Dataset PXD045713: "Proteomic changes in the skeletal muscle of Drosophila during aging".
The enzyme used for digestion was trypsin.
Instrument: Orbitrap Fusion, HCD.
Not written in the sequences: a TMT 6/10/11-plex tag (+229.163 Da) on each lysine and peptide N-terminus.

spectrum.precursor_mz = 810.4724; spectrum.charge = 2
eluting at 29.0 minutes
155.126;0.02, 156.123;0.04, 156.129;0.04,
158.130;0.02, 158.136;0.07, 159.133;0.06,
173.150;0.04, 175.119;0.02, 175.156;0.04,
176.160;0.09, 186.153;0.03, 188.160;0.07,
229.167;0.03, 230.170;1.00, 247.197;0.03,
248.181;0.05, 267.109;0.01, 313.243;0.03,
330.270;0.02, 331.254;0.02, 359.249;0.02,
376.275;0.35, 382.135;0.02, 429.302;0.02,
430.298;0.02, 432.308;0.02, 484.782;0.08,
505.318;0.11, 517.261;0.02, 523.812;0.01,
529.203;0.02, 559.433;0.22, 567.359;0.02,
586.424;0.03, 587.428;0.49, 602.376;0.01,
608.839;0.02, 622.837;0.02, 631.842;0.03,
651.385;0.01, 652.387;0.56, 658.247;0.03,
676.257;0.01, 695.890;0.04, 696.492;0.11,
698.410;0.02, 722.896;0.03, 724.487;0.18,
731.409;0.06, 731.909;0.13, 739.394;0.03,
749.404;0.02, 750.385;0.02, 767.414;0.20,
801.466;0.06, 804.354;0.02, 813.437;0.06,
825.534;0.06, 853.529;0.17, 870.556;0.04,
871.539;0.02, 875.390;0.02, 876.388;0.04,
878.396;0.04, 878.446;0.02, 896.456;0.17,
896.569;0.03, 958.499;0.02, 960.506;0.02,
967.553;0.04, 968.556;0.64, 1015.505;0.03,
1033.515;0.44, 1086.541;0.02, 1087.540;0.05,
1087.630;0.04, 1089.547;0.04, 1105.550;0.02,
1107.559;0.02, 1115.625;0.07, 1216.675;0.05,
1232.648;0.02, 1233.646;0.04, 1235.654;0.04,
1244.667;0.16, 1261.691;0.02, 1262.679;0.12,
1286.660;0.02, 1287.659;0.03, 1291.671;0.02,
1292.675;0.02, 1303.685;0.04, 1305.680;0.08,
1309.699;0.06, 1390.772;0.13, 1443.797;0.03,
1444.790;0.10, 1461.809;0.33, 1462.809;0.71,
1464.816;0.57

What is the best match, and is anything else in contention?
#1 KHEDFEK, probability 0.99

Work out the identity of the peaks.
[(230.170, "tag ion"), (267.109, "internal HE"), (359.249, "y1-NH3"), (376.275, "y1"), (382.135, "internal HED"), (484.782, "b4++"), (505.318, "y2"), (517.261, "y6++"), (529.203, "internal HEDF"), (559.433, "a1"), (587.428, "b1"), (622.837, "b6++"), (652.387, "y3"), (696.492, "a2"), (724.487, "b2"), (749.404, "y4-H2O"), (750.385, "y4-NH3"), (767.414, "y4"), (801.466, "parent-H2O++"), (825.534, "a3"), (853.529, "b3"), (878.446, "y5-H2O"), (896.456, "y5"), (968.556, "b4"), (1015.505, "y6-H2O"), (1033.515, "y6"), (1087.630, "a5"), (1115.625, "b5"), (1216.675, "a6"), (1244.667, "b6")]